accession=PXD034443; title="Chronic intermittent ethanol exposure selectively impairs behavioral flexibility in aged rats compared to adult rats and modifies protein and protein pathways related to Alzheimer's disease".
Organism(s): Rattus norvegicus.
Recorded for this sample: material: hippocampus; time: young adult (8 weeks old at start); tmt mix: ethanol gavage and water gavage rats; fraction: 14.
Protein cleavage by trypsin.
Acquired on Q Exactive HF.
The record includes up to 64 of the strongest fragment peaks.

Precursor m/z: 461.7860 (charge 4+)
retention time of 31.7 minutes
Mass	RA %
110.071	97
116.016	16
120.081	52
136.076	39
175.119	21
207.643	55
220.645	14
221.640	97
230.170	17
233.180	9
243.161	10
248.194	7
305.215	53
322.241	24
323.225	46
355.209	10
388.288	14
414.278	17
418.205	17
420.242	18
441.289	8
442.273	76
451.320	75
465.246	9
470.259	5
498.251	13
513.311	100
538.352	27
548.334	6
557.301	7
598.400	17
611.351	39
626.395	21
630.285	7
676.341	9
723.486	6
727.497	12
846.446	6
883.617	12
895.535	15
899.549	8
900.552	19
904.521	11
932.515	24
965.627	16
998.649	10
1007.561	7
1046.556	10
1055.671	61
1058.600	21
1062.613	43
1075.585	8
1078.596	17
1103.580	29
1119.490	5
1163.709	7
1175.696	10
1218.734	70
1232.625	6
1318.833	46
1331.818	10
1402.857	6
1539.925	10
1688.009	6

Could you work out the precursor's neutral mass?
1843.115 Da, the result of (m/z minus 1.00728) times 4.

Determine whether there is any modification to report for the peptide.
Yes. Modification entry: a TMTpro tag on the N-terminus, a TMTpro tag on K7 and a TMTpro tag on K8.

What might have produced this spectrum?
(tmtpro)-HALYGDK(tmtpro)K(tmtpro)
P(correct): 0.99

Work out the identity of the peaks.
{"imm H": 110.07, "imm Y": 136.08, "b1^2+": 221.64, "whole tag": 305.22, "a1": 414.28, "b1": 442.27, "y1": 451.32, "b2": 513.31, "internal DK(tmtpro)": 548.33, "a3": 598.40, "b3": 626.40, "y2": 883.62, "y3": 998.65, "y4": 1055.67, "y5": 1218.73, "y6": 1331.82, "y7": 1402.86}

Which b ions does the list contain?
b1, b2 and b3.

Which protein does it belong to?
Regulation of nuclear pre-mRNA domain-containing protein 1A (RGD1307374_predicted, A6J2K6), residues 232 to 239.

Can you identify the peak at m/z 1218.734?
m/z 1218.734: y5, the last 5 residues (YGDKK), charge 1+.